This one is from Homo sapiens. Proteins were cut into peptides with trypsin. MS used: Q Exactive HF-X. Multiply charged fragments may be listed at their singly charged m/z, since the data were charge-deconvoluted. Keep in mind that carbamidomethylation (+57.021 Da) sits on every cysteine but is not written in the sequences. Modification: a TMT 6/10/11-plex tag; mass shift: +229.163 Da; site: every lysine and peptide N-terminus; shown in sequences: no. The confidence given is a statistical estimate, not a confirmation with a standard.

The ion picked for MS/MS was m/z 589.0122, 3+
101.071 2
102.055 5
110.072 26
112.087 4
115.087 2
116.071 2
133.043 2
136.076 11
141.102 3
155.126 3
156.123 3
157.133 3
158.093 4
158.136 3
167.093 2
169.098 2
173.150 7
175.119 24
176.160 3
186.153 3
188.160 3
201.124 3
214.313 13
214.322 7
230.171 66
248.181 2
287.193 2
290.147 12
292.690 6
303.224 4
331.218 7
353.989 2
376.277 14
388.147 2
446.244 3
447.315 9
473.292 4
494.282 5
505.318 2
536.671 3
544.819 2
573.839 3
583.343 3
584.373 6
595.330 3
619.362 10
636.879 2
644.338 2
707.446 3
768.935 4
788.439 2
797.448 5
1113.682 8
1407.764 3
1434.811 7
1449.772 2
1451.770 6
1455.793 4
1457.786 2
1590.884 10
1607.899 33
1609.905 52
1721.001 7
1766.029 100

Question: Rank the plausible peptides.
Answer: TYTGHKNEK, 99%

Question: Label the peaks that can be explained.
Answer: [(230.171, "cleaved tag"), (110.072, "imm H"), (376.277, "y1"), (136.076, "imm Y"), (619.362, "y3"), (1113.682, "y5"), (331.218, "b1"), (1434.811, "y8"), (102.055, "imm E"), (494.282, "b2"), (303.224, "a1"), (583.343, "precursor-NH3 3+"), (573.839, "b6 2+"), (595.330, "b3"), (505.318, "y2")]

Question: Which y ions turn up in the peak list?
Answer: y1, y2, y3, y5 and y8.

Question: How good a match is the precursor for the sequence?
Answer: The expected m/z is 589.0119, making the error +0.5 ppm.

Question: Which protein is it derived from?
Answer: WD repeat-containing protein 5B (WDR5B, Q86VZ2), residues 247 to 255; the same sequence is also encoded elsewhere (other genes: 1).

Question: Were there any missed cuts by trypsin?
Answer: No cut occurred after K6, so the count is 1.